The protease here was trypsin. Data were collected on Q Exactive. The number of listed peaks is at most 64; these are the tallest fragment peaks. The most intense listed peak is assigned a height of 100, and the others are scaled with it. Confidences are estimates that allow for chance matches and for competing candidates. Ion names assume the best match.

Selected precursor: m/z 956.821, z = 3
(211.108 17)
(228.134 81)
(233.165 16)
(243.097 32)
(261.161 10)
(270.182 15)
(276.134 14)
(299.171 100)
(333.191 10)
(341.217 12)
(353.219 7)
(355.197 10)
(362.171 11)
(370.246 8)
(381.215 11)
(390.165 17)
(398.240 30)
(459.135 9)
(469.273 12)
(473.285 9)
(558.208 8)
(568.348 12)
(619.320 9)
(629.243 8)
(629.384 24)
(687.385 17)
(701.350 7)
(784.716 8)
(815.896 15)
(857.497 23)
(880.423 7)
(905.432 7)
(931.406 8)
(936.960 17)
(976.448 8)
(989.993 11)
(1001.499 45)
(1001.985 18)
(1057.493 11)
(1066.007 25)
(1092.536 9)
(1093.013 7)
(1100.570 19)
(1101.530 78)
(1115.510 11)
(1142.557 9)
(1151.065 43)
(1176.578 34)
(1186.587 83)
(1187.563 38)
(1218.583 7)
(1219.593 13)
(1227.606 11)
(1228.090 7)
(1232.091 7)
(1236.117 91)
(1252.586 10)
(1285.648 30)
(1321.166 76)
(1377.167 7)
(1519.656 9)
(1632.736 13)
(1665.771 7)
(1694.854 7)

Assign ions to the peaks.
y4 (473.285); y5 (629.384); y7 (857.497); y13++ (815.896); y14++ (880.423); y15++ (936.960); y16++ (1001.499); y17++ (1066.007); y18++ (1101.530); y19++ (1151.065); y20++ (1186.587); y21++ (1236.117); y22++ (1285.648); y23++ (1321.166); b2 (228.134); b3 (299.171); b4 (398.240); b6 (568.348); y17-NH3++ (1057.493); y18-NH3++ (1093.013); y19-NH3++ (1142.557); y21-NH3++ (1227.606); b2-NH3 (211.108); b4-NH3 (381.215); a4 (370.246); int AVV (270.182); int AVVA (341.217)

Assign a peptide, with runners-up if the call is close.
VQAVVAVAEELETEQYHDIDRINAR [0.99]

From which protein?
Uncharacterized protein (DPMN_099624, A0A9D4R7U4), residues 46 to 70.

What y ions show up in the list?
y4, y5, y7, y13, y14, y15, y16, y17, y18, y19, y20, y21, y22 and y23.

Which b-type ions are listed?
b2, b3, b4 and b6.

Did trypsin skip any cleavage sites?
Cleavage did not occur after R21; the total is 1.